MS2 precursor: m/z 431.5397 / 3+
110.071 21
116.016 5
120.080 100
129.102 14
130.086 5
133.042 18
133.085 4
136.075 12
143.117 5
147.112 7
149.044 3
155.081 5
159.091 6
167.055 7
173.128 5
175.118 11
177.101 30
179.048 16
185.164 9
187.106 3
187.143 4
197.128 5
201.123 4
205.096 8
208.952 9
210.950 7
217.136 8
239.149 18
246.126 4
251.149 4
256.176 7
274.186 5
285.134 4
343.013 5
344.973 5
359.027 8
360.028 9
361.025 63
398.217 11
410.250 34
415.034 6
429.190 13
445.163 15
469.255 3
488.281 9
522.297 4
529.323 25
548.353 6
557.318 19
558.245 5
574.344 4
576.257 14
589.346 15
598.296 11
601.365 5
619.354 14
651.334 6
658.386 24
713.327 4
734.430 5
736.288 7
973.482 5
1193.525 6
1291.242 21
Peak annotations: 179.048 (y1); 429.190 (y3); 576.257 (y4); 736.288 (y5); 1193.525 (y9); 256.176 (b2); 410.250 (b4); 557.318 (b5); 558.245 (y4-H2O); 239.149 (b2-NH3); 120.080 (b2-NH3^2); 529.323 (a5); 398.217 (FHL internal); 445.163 (C[Carbamidomethyl]FH internal); 110.071 (imm(H)); 133.042 (imm(C(cam)))
Peptide matches:
* VRPGFC[Carbamidomethyl]FHLC[Carbamidomethyl]	0.99
Modifications: carbamidomethylation on C6 and carbamidomethylation on C10; Precursor mass error: +1.4 ppm; Intensity explained: 44%; Bonds covered: 7 of 9; Termini: one end was not made by the enzyme

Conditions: The sample under study is from Homo sapiens. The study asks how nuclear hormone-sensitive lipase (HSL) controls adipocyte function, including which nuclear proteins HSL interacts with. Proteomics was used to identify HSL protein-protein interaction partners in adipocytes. The protease here was trypsin. What were the spectra measured on? Q Exactive. Charge deconvolution was applied to those fragments whose charge was readable.